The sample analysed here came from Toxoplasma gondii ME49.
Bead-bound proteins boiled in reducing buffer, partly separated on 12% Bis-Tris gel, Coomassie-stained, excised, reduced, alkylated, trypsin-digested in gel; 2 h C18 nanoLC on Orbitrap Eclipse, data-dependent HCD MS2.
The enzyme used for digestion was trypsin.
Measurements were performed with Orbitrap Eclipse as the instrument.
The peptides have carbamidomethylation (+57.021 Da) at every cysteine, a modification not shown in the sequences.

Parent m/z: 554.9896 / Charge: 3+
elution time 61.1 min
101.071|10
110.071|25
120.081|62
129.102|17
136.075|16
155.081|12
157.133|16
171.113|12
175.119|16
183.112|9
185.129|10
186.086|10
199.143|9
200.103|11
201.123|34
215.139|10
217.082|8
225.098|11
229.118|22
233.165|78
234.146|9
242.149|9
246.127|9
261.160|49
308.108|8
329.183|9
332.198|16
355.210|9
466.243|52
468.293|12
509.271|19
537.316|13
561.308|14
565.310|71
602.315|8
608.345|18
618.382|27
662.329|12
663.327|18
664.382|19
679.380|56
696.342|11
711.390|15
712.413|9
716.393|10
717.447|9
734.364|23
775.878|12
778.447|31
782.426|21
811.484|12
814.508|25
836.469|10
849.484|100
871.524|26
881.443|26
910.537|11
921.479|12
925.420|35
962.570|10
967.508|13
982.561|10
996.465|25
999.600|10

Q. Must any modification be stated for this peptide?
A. None to report.

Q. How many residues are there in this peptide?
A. Length: 16 residues.

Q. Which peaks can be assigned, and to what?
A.
101.071  imm Q
110.071  imm H
129.102  y1-H2O+
225.098  b2+
234.146  y2+
329.183  internal SLQ
466.243  b4+
537.316  a5+
565.310  b5+
618.382  y6+
664.382  b6+
717.447  y7+
814.508  y8+
871.524  y9+
982.561  y10-NH3+
999.600  y10+

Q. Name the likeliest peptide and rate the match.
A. HSLQVVQGPVTLVASK (confidence 0.99)
Another precursor seems to contribute: FLAVAVYQAK, charge 2, m/z 555.32; its peaks: b2+ 261.160, b3+ 332.198, y4+ 509.271, y5+ 608.345, y6+ 679.380, y7+ 778.447, y8+ 849.484, y9+ 962.570